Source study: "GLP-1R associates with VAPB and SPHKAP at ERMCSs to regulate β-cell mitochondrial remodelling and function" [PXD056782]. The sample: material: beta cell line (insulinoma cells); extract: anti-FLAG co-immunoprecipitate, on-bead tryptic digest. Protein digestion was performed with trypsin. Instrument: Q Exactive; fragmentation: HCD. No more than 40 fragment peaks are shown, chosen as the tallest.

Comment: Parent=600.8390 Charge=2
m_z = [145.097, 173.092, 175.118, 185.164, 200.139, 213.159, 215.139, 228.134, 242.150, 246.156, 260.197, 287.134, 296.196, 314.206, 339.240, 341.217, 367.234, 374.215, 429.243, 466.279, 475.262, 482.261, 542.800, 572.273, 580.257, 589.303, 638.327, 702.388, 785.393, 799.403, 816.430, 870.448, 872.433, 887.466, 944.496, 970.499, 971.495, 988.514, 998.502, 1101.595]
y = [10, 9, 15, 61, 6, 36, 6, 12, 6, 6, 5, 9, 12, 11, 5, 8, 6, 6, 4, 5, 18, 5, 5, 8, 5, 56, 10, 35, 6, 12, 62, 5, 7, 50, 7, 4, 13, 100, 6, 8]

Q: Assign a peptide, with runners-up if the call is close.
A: VLTANLNTQAR (99%)

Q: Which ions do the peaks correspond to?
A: y9 = 988.514, y7 = 816.430, a2 = 185.164, y5 = 589.303, y8 = 887.466, b2 = 213.159, y6 = 702.388, y4 = 475.262, y1 = 175.118, y9-NH3 = 971.495, b3-H2O = 296.196, y7-NH3 = 799.403, int(NL) = 228.134, b3 = 314.206, int(TA-CO) = 145.097, int(TA) = 173.092, int(TAN) = 287.134, y10 = 1101.595, y5-NH3 = 572.273, int(LT) = 215.139, y3 = 374.215, int(NL-CO) = 200.139, b4-H2O = 367.234, y2 = 246.156, b5-NH3 = 482.261, y9-H2O = 970.499

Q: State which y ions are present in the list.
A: y1, y2, y3, y4, y5, y6, y7, y8, y9 and y10.